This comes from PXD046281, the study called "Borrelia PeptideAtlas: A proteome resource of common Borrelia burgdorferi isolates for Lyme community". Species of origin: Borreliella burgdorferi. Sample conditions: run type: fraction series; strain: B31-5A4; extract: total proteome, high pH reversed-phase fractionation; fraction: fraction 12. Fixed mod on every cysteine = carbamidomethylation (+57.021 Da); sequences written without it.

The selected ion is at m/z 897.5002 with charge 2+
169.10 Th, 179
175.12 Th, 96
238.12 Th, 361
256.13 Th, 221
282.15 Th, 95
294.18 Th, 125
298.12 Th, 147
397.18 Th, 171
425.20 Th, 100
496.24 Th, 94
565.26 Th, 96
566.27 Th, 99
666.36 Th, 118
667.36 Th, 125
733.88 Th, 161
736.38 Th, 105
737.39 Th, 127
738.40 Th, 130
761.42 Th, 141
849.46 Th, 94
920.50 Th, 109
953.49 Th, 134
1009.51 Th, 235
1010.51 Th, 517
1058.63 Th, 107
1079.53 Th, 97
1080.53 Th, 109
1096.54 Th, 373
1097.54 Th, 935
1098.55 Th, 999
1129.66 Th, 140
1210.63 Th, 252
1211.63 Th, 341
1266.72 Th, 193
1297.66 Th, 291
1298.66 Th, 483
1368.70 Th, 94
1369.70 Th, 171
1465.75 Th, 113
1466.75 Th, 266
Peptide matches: unknown
Observed mass: 1792.986 Da